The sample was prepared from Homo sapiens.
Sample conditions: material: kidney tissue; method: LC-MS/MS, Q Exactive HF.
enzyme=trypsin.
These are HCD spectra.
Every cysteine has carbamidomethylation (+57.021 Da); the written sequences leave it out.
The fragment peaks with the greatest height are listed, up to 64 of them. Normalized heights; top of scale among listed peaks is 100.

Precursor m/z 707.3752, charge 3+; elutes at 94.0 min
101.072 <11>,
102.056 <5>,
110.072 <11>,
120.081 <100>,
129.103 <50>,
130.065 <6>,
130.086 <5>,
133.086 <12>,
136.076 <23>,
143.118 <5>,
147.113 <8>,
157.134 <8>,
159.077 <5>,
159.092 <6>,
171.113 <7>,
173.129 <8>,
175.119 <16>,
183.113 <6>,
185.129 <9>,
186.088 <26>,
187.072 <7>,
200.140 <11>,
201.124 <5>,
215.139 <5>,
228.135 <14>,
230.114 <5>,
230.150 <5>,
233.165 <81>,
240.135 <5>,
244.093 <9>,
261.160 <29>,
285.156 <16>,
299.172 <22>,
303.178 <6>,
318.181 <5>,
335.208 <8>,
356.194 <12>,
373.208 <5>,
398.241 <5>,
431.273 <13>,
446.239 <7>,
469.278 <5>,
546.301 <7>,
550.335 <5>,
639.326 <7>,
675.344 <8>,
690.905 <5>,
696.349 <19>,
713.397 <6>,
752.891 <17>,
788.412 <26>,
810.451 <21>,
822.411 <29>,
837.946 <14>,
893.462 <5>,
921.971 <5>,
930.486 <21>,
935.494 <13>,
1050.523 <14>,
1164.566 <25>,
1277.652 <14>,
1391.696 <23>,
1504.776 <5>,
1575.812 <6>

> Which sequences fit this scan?
FLGQVAINLNDIFEDKQR (prob. 0.99)

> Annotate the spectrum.
101.072 immonium Q, 102.056 immonium E, 120.081 immonium F, 143.118 internal LG-CO, 157.134 internal AI-CO, 171.113 internal LG, 175.119 y1+, 185.129 internal AI, 186.088 internal GQ, 200.140 internal QV-CO, 228.135 internal QV, 233.165 a2+, 261.160 b2+, 285.156 internal GQV, 299.172 internal LGQ, 303.178 y2+, 318.181 b3+, 356.194 internal GQVA, 398.241 internal LGQV, 431.273 y3+, 446.239 b4+, 546.301 y4+, 639.326 y10++, 675.344 y5+, 696.349 y11++, 752.891 y12++, 788.412 y13++, 822.411 y6+, 837.946 y14++, 893.462 y15-NH3++, 921.971 y16-NH3++, 930.486 y16++, 935.494 y7+, 1050.523 y8+, 1164.566 y9+, 1277.652 y10+, 1391.696 y11+, 1504.776 y12+, 1575.812 y13+

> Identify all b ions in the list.
b2, b3 and b4.